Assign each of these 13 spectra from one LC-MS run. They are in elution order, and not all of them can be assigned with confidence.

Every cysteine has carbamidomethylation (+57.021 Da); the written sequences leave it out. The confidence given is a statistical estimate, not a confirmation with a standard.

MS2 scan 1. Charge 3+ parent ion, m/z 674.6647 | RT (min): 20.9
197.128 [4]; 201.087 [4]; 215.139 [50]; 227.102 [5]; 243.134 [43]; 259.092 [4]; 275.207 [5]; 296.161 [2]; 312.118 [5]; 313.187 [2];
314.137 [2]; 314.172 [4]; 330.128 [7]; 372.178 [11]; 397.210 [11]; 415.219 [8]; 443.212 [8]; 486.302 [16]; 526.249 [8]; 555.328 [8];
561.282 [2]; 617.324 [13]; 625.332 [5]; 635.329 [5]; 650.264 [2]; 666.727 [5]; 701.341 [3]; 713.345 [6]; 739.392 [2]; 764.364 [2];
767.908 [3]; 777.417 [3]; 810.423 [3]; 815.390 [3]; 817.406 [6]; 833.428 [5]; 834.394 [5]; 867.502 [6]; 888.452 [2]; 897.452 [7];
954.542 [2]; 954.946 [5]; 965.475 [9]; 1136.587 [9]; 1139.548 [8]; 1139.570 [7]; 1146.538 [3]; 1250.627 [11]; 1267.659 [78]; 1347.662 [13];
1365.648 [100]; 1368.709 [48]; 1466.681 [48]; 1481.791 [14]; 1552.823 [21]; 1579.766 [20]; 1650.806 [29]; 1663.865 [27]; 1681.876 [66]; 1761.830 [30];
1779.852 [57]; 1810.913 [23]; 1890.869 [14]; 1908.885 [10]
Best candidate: IEEALTPESSPSKS[Phospho]PNKK
Certainty: fairly confident, 95%
Elemental formula: C83H141N22O34P | Theoretical neutral mass: 2020.9718 Da | Intensity explained: 82% | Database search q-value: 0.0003 | Observed mass: 2020.972 Da
Ions assigned: internal-EA = 201.087, a2+ = 215.139, internal-PE = 227.102, b2+ = 243.134, internal-EE = 259.092, y2+ = 275.207, internal-EAL-H2O = 296.161, internal-EEA-H2O = 312.118, internal-PSK = 313.187, internal-EAL = 314.172, internal-EEA = 330.128, b3+ = 372.178, a4+ = 415.219, b4+ = 443.212, y4+ = 486.302, y5-H3PO4+ = 555.328, y6-NH3+ = 764.364, y8-H3PO4+ = 867.502, y9-H3PO4+ = 954.542, y17++ = 954.946, y8+ = 965.475, y10+ = 1139.548, y12-H3PO4+ = 1267.659, y12+ = 1365.648, y13-H3PO4+ = 1368.709, y13+ = 1466.681, y14-H3PO4+ = 1481.791, y15-H3PO4+ = 1552.823, y14+ = 1579.766, y15+ = 1650.806, y16-H3PO4+ = 1681.876, y16-H2O+ = 1761.830, y16+ = 1779.852, y17-H3PO4+ = 1810.913, y17-H2O+ = 1890.869, y17+ = 1908.885

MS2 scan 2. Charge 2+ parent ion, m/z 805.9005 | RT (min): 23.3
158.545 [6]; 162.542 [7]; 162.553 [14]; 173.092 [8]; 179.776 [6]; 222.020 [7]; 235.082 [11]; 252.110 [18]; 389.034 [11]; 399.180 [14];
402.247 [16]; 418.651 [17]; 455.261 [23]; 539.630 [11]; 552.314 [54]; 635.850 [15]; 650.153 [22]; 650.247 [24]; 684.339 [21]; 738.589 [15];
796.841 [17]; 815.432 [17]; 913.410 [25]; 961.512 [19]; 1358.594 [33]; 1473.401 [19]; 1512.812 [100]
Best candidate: TAAPTQKPPS[Phospho]PPGPGK
Certainty: fairly confident, 90%
Elemental formula: C68H112N19O24P | Theoretical neutral mass: 1609.7865 Da | Intensity explained: 30% | Observed mass: 1609.786 Da
Ions assigned: b2+ = 173.092, y5+ = 455.261, y6+ = 552.314, y13++ = 684.339, y9-H3PO4+ = 815.432, y9+ = 913.410, b10-H3PO4+ = 961.512

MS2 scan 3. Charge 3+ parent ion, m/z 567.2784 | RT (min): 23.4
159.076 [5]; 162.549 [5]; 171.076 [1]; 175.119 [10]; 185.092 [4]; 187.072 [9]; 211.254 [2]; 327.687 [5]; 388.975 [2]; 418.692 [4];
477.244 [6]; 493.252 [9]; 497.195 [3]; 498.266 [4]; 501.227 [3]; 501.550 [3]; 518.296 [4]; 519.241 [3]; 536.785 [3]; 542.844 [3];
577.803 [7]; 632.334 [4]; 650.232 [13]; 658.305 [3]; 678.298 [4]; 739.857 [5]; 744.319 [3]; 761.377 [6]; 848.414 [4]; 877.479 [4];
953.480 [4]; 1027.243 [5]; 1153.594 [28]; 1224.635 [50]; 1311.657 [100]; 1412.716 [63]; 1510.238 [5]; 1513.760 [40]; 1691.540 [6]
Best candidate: GETTSASLPSDRPPER
Certainty: confident, 99%
Elemental formula: C69H114N22O28 | Theoretical neutral mass: 1698.8173 Da | Intensity explained: 74% | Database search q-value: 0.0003 | Observed mass: 1698.813 Da
Ions assigned: a2+ = 159.076, y1+ = 175.119, internal-PS = 185.092, b2+ = 187.072, y5++ = 327.687, y8++ = 477.244, y4+ = 498.266, y8+ = 953.480, y10+ = 1153.594, y11+ = 1224.635, y12+ = 1311.657, y13+ = 1412.716, y14+ = 1513.760

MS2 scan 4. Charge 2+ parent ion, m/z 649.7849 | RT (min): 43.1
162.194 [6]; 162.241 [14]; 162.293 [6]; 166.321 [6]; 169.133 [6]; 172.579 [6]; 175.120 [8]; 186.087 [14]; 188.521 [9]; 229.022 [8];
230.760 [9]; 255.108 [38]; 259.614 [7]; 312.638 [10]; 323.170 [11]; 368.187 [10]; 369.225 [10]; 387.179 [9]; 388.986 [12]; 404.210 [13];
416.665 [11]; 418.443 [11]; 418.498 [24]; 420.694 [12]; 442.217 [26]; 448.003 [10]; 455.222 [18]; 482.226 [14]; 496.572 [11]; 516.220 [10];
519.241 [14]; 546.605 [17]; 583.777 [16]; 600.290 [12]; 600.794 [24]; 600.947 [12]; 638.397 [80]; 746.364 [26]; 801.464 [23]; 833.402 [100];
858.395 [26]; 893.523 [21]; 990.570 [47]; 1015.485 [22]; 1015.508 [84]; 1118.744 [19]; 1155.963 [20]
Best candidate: ANS[Phospho]LSNLDQEK
Certainty: confident, 99%
Elemental formula: C49H84N15O24P | Theoretical neutral mass: 1297.5551 Da | Intensity explained: 37% | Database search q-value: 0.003 | Observed mass: 1297.555 Da
Ions assigned: b2+ = 186.087, b3-H3PO4+ = 255.108, b4-H3PO4+ = 368.187, y3+ = 404.210, b5-H3PO4+ = 455.222, y4+ = 519.241, precursor-H3PO4++ = 600.794, y6+ = 746.364, y7+ = 833.402, y9-H3PO4+ = 1015.508

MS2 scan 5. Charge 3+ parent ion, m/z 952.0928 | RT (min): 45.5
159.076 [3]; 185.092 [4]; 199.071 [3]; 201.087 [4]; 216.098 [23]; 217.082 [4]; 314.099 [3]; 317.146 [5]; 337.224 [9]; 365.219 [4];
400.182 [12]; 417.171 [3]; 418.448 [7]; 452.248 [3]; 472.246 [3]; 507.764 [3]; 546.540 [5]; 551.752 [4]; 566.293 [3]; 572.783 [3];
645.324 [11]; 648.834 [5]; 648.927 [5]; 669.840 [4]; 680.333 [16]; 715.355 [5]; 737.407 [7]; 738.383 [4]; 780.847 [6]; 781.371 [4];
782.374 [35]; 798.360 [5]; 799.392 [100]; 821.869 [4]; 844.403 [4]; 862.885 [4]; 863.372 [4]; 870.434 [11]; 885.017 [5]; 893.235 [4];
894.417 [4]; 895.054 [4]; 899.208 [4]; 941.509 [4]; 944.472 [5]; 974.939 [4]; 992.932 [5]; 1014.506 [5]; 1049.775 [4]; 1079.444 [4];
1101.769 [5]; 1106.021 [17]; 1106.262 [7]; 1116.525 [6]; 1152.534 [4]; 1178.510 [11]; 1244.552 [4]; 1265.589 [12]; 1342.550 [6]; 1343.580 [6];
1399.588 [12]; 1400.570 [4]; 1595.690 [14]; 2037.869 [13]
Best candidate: SQTTPASHEGSGSDGPVQSSSAPGPLSNNT
Certainty: fairly confident, 90%
Elemental formula: C114H180N36O50 | Theoretical neutral mass: 2853.2649 Da | Intensity explained: 54% | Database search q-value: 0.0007 | Observed mass: 2853.257 Da
Ions assigned: internal-AS = 159.076, b2-NH3+ = 199.071, b2+ = 216.098, y2-NH3+ = 217.082, b3+ = 317.146, internal-PGPL = 365.219, b4-H2O+ = 400.182, y4-H2O+ = 417.171, internal-PGPLS = 452.248, internal-PGPLSN = 566.293, y6+ = 645.324, y8-H2O+ = 781.371, y8-NH3+ = 782.374, b17++ = 798.360, y8+ = 799.392, y9+ = 870.434, b21++ = 992.932, b14+ = 1342.550, b15+ = 1399.588, b17+ = 1595.690, b22-H2O+ = 2037.869

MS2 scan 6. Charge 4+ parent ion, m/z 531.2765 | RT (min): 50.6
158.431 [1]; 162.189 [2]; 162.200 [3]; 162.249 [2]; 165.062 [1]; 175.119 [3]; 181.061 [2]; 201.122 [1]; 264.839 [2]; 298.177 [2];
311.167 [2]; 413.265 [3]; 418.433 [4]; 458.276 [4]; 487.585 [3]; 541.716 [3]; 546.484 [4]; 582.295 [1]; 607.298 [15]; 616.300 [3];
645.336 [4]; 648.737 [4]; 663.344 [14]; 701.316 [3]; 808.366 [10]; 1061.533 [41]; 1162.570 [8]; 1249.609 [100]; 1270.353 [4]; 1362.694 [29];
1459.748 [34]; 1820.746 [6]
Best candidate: LKGYNSPLSTPRPGTCAFR
Certainty: fairly confident, 90%
Elemental formula: C93H148N28O27S | Theoretical neutral mass: 2121.0789 Da | Intensity explained: 76% | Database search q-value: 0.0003 | Observed mass: 2121.077 Da
Ions assigned: y1+ = 175.119, internal-LS = 201.122, internal-SPL = 298.177, y11-H2O++ = 616.300, b6-H2O+ = 645.336, b6+ = 663.344, y9+ = 1061.533, y10+ = 1162.570, y11+ = 1249.609, y12+ = 1362.694, y13+ = 1459.748

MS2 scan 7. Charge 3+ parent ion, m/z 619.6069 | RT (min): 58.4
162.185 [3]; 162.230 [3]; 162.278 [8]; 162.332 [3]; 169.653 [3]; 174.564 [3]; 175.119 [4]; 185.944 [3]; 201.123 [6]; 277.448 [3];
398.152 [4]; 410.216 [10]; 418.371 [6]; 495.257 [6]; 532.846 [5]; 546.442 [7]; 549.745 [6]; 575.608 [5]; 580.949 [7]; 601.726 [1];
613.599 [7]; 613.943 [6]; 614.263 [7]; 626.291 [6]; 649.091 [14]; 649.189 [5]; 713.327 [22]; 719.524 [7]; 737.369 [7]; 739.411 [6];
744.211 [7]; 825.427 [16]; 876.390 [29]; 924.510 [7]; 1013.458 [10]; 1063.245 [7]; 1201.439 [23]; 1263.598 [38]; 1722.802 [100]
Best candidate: ESS[Phospho]PIHLHYSMYGQK
Certainty: leaning, 80%
Other contenders: ES[Phospho]SPIHLHYSMYGQK [doubtful, 15%]
Observed mass: 1855.799 Da
Ions assigned, taking the likeliest candidate: y4+ = 495.257, precursor-H2O+++ = 613.599, y5+ = 626.291, y6+ = 713.327, y12++ = 737.369, y7+ = 876.390, y8+ = 1013.458, y10+ = 1263.598

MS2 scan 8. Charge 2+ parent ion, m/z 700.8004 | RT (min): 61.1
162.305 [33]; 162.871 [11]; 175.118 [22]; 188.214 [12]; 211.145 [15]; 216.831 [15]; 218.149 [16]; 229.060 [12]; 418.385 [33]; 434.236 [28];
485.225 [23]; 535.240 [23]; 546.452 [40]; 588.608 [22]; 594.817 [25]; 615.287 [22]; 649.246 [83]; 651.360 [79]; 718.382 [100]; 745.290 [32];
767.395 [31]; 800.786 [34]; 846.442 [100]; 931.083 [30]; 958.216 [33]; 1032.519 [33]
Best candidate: S[Phospho]NSWQGNITGTR
Certainty: leaning, 75%
Other contenders: SNS[Phospho]WQGNITGTR [doubtful, 15%]
Observed mass: 1399.586 Da
Ions assigned, taking the likeliest candidate: y1+ = 175.118, y4+ = 434.236, y7+ = 718.382, y8+ = 846.442, y9+ = 1032.519

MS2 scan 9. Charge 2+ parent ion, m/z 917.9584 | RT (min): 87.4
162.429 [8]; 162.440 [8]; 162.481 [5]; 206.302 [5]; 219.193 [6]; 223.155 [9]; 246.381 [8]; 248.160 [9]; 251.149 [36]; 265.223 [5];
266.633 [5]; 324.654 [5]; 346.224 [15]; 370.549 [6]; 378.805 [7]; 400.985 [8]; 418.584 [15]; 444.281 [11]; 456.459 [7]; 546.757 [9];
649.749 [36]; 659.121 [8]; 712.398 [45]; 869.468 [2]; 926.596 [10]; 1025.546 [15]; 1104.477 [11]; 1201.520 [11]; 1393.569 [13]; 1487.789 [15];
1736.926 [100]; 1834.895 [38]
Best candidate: HLLTS[Phospho]QYSLPGNPVTK
Certainty: doubtful, 35%
Other contenders: HLLTSQYS[Phospho]LPGNPVTK [doubtful, 30%]; HLLT[Phospho]SQYSLPGNPVTK [doubtful, 20%]
Observed mass: 1833.902 Da
Ions assigned, taking the likeliest candidate: a2+ = 223.155, y2+ = 248.160, b2+ = 251.149, b3-H2O+ = 346.224, y4+ = 444.281, y7+ = 712.398, b9-H3PO4+ = 1025.546

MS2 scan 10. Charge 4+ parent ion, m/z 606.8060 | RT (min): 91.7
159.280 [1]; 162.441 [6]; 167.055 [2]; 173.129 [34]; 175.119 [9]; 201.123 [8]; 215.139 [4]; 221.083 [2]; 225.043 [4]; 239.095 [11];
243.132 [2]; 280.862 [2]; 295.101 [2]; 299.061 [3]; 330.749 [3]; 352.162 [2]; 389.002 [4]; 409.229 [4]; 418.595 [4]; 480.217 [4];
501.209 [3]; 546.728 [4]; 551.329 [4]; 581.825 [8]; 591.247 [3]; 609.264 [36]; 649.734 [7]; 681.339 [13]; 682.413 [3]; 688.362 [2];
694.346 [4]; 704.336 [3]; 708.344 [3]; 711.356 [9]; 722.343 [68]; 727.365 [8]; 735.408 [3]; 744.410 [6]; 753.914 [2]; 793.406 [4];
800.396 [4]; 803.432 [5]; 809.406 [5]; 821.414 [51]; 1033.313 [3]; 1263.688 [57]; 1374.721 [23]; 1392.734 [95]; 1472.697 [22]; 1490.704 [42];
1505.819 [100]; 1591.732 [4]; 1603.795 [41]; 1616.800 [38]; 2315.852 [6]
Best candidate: VDHGAEIVIETLRLS[Phospho]GGTSPHR
Certainty: leaning, 65%
Other contenders: VDHGAEIVIETLRLSGGTS[Phospho]PHR [doubtful, 25%]
Observed mass: 2423.195 Da
Ions assigned, taking the likeliest candidate: y1+ = 175.119, internal-TL = 215.139, internal-EI = 243.132, b3+ = 352.162, y3+ = 409.229, b5+ = 480.217, y11-H3PO4++ = 581.825, b6-H2O+ = 591.247, b6+ = 609.264, y12++ = 681.339, b7-H2O+ = 704.336, y7+ = 711.356, b7+ = 722.343, y14-H2O++ = 793.406, b8+ = 821.414, y12-H3PO4+ = 1263.688, y13-H3PO4+ = 1392.734, y13-H2O+ = 1472.697, y13+ = 1490.704, y14-H3PO4+ = 1505.819, y14+ = 1603.795

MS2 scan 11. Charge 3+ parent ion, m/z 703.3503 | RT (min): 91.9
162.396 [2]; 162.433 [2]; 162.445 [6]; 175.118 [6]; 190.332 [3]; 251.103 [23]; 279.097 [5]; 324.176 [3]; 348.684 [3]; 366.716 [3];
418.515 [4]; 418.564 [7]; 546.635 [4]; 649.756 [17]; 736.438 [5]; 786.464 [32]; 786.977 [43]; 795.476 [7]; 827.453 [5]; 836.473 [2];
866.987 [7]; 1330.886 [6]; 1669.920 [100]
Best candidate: DYCPTVTVLRS[Phospho]PITIHR
Certainty: leaning, 70%
Other contenders: DYCPT[Phospho]VTVLRSPITIHR [doubtful, 10%]; DYCPTVT[Phospho]VLRSPITIHR [doubtful, 5%]
Observed mass: 2107.029 Da
Ions assigned, taking the likeliest candidate: y1+ = 175.118, a2+ = 251.103, b2+ = 279.097, y6+ = 736.438, y14-H3PO4++ = 786.464, y14+ = 1669.920

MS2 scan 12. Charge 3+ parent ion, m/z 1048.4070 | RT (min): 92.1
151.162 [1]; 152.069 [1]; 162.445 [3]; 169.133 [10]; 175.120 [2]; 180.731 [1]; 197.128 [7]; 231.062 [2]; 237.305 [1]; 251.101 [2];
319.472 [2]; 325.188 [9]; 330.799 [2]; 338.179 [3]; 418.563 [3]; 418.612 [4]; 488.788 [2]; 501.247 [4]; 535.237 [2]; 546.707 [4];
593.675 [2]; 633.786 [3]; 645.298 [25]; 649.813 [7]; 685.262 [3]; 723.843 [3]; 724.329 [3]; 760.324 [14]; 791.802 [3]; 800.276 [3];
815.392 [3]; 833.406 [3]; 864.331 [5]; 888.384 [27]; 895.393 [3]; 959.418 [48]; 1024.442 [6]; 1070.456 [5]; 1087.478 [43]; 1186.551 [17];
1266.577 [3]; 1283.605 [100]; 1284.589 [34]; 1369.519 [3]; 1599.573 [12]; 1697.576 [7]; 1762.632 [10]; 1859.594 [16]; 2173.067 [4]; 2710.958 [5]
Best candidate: SYT[Phospho]RFEEEDDDDDYPVQAQDGSYYR
Certainty: leaning, 80%
Other contenders: S[Phospho]YTRFEEEDDDDDYPVQAQDGSYYR [doubtful, 20%]
Observed mass: 3142.199 Da
Ions assigned, taking the likeliest candidate: internal-PV-CO = 169.133, y1+ = 175.120, internal-PV = 197.128, internal-DD = 231.062, b2+ = 251.101, internal-PVQ = 325.188, y2+ = 338.179, y3+ = 501.247, y9-H2O++ = 535.237, y11-NH3++ = 633.786, y5+ = 645.298, b11-H3PO4++ = 685.262, y12++ = 723.843, y6+ = 760.324, b13-H3PO4++ = 800.276, b6+ = 864.331, y7+ = 888.384, b7-H3PO4+ = 895.393, y8+ = 959.418, b8-H3PO4+ = 1024.442, y9-NH3+ = 1070.456, y9+ = 1087.478, y10+ = 1186.551, y11-NH3+ = 1266.577, y11+ = 1283.605, b11-H3PO4+ = 1369.519, b13-H3PO4+ = 1599.573, b13+ = 1697.576, b14-H3PO4+ = 1762.632

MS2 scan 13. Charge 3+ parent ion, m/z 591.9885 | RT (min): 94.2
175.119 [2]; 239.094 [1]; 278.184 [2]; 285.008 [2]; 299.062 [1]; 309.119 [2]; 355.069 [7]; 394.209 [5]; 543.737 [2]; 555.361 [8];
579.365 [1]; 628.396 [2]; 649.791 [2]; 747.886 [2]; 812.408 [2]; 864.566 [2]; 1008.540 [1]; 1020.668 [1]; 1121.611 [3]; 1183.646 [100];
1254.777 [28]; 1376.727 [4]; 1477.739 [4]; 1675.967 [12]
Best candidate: [Gln->pyro-Glu]-QQS[Phospho]LPHRPVIPLVAR
Certainty: confident, 99%
Elemental formula: C77H129N24O22P | Theoretical neutral mass: 1772.9451 Da | Intensity explained: 27% | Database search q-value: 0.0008 | Observed mass: 1772.944 Da
Ions assigned: y1+ = 175.119, y5++ = 278.184, b3-H3PO4+ = 309.119, y5+ = 555.361, y10++ = 579.365, b7-H3PO4+ = 812.408, y8+ = 864.566, b9-H3PO4+ = 1008.540, y9+ = 1020.668, b10-H3PO4+ = 1121.611, y11+ = 1254.777

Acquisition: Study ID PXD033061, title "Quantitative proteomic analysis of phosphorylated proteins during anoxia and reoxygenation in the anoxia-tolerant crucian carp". Source organism: Carassius carassius. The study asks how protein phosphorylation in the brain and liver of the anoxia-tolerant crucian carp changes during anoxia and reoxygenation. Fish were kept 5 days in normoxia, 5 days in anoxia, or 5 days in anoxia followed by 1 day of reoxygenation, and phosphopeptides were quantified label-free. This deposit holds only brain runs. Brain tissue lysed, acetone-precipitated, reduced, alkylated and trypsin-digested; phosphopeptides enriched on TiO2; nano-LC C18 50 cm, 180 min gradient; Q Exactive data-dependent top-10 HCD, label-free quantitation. enzyme=trypsin. Source instrument: Q Exactive.